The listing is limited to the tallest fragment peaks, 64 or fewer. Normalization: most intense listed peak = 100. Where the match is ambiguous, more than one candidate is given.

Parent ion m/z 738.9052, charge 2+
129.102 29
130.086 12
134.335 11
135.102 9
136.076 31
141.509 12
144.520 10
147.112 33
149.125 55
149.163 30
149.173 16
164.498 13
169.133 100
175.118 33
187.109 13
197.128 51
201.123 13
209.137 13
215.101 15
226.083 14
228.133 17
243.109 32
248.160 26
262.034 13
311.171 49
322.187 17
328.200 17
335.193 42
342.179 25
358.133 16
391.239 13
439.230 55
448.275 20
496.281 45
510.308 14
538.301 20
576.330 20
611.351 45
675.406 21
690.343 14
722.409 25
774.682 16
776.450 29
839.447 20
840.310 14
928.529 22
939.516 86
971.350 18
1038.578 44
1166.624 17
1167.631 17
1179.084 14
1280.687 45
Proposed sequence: PVNQVYTVQISTK
Estimated probability: 99%
Mods: none
Calculated monoisotopic mass: 1475.7984 Da
Mass error: -1.7 ppm
Explained intensity: 60%
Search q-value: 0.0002
Organism: Homo sapiens
Matched peaks:
129.102 → y1-H2O
130.086 → y1-NH3
136.076 → imm Y
147.112 → y1
169.133 → a2
197.128 → b2
201.123 → int. TV
228.133 → int. QV
243.109 → int. NQ
248.160 → y2
311.171 → b3
335.193 → y3
342.179 → int. VNQ
439.230 → b4
448.275 → y4
538.301 → b5
576.330 → y5
675.406 → y6
776.450 → y7
939.516 → y8
1038.578 → y9
1166.624 → y10
1167.631 → y10 13C
1280.687 → y11

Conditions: organism=Homo sapiens. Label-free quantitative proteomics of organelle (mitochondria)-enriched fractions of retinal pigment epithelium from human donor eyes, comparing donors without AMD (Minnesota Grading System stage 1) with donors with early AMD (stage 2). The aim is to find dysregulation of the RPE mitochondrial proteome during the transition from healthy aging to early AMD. Experimental condition: material: retinal pigment epithelium, organelle-enriched fraction; clinical group: early AMD (Minnesota Grading System stage 2). The enzyme used for digestion was trypsin. Note that the instrument was Orbitrap Fusion Lumos.